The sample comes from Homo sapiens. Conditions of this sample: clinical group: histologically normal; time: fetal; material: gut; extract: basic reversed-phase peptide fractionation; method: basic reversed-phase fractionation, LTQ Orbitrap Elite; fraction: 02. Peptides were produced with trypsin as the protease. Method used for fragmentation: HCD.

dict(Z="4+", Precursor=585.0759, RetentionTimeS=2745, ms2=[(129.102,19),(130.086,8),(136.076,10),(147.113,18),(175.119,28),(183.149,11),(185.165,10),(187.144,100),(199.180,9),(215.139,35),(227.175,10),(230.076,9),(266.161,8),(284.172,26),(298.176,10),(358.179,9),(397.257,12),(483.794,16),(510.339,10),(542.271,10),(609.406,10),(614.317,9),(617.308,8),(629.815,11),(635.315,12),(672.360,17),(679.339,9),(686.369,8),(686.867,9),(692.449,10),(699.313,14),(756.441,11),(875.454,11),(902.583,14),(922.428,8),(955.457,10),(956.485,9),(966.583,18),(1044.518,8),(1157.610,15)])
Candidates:
1. TLEDGKKEAAASGLPLM(+15.99)VIIHK - 90%
Formula: C103H177N27O32S
Theoretical neutral mass: 2336.2774 Da
Precursor mass error: -1.2 ppm
Explained intensity: 65%
Source protein: Thioredoxin domain-containing protein 12 (TXNDC12, O95881)
Location: 42-63
Neutral mass: 2336.274 Da
Peak assignments:
| m/z | ion |
|---|---|
| 147.113 | y1 |
| 284.172 | y2 |
| 397.257 | y3 |
| 510.339 | y4 |
| 609.406 | y5 |
| 756.441 | y6 |
| 966.583 | y8 |
| 483.794 | y8²⁺ |
| 215.139 | b2 |
| 629.815 | b13²⁺ |
| 686.369 | b14²⁺ |
| 129.102 | y1-H2O |
| 130.086 | y1-NH3 |
| 266.161 | y2-H2O |
| 692.449 | y6-CH4SO |
| 902.583 | y8-CH4SO |
| 955.457 | b9-NH3 |
| 187.144 | a2 |
| 199.180 | int(II-CO) |
| 227.175 | int(II) |
| 358.179 | int(PLM(+15.99)) |
| 686.867 | b14²⁺ iso1 |